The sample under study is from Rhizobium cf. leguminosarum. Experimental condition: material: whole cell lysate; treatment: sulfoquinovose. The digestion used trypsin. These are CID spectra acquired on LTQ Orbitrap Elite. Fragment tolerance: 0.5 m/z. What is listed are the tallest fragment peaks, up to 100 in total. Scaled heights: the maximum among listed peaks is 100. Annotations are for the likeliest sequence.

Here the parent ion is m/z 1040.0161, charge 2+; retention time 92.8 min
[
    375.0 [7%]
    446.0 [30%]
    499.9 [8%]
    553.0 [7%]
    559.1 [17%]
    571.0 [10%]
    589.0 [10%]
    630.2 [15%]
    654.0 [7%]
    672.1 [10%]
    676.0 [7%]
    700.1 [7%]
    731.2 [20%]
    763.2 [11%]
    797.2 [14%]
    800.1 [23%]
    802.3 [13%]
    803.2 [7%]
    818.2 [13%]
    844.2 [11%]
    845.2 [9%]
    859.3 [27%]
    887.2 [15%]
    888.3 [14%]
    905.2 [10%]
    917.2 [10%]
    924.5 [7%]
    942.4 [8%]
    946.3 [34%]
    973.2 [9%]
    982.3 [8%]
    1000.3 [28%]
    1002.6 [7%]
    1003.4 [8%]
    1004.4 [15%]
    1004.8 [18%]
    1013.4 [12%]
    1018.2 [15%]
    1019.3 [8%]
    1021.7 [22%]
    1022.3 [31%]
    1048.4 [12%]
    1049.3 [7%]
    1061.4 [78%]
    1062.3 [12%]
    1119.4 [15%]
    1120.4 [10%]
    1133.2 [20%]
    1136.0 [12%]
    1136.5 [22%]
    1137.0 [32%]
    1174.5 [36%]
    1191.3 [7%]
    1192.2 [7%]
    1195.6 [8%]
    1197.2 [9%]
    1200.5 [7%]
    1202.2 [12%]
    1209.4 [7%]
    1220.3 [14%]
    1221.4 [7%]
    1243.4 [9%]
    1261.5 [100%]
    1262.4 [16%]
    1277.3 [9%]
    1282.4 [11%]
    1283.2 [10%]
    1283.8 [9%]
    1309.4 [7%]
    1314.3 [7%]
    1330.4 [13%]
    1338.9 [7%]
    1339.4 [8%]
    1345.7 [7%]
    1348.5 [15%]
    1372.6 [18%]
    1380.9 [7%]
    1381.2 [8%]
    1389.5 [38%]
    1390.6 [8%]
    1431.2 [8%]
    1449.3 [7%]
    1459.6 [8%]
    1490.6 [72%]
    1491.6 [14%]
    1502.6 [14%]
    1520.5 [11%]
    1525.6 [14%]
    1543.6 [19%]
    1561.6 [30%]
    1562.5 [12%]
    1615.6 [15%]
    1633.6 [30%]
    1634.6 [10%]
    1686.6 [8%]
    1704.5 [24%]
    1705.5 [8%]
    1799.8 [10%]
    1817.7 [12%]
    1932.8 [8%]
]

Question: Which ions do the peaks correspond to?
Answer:
  375.0 y3
  446.0 y4
  559.1 y5
  571.0 b6-H2O
  589.0 b6
  630.2 y6
  672.1 b7-H2O
  731.2 y7
  800.1 b8-H2O
  802.3 y8
  803.2 y8 iso1
  818.2 b8
  859.3 y9
  887.2 b9-H2O
  905.2 b9
  946.3 y10
  982.3 y20^2+
  1000.3 b10-H2O
  1018.2 b10
  1019.3 b10 iso1
  1061.4 y11
  1062.3 y11 iso1
  1133.2 b11
  1174.5 y12
  1220.3 b12
  1221.4 b12 iso1
  1261.5 y13
  1262.4 y13 iso1
  1277.3 b13
  1330.4 b14-H2O
  1348.5 b14
  1389.5 y14
  1390.6 y14 iso1
  1449.3 b15
  1490.6 y15
  1491.6 y15 iso1
  1502.6 b16-H2O
  1520.5 b16
  1543.6 y16-H2O
  1561.6 y16
  1562.5 y16 iso1
  1615.6 b17-H2O
  1633.6 b17
  1634.6 b17 iso1
  1686.6 b18-H2O
  1704.5 b18
  1705.5 b18 iso1
  1817.7 b19
  1932.8 b20

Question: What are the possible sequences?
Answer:
  DGMTLATQSLDSGATALALDK, confident

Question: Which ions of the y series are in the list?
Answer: y3, y4, y5, y6, y7, y8, y9, y10, y11, y12, y13, y14, y15, y16 and y20.

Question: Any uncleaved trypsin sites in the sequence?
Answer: Missed sites: 0.

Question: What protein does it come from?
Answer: Anthranilate phosphoribosyltransferase (trpD, A0A154IB40, Rhizobium leguminosarum), residues 309 to 329 (other genes whose proteins hold it: 1).

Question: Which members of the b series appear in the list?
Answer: b6, b8, b9, b10, b11, b12, b13, b14, b15, b16, b17, b18, b19 and b20.